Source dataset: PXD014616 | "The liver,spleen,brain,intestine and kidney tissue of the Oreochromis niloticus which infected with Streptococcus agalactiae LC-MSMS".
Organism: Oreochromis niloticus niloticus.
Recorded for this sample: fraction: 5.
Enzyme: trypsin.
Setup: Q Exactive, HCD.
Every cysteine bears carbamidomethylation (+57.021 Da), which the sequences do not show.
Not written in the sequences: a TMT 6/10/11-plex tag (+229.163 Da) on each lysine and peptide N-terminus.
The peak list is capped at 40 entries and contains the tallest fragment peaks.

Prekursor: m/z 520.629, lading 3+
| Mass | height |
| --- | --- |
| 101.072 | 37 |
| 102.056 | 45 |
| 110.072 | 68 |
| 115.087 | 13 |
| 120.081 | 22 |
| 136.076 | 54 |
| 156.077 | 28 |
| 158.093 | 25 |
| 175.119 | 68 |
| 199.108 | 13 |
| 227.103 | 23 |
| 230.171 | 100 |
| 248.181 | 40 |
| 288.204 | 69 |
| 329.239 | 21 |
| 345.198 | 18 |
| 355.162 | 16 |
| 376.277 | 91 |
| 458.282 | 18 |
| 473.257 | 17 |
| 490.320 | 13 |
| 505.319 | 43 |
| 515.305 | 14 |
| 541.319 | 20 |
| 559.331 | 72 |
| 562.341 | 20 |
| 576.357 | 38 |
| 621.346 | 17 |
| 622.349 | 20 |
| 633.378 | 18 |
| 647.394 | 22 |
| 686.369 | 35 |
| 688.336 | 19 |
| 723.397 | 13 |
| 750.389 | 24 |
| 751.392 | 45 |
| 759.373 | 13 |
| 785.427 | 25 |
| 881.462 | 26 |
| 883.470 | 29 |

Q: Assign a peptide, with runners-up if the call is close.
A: DLTPEQAAEK (99%)

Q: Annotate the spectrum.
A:
376.28: y1
505.32: y2
576.36: y3
647.39: y4
345.20: b1
458.28: b2
559.33: b3
785.43: b5
541.32: b3-H2O
355.16: int(PEQ)
101.07: imm Q
102.06: imm E
230.17: intact tag

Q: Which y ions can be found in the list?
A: y1, y2, y3 and y4.

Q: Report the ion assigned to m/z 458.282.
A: Peak m/z 458.282 -> b2: the first 2 residues (DL), charge 1+.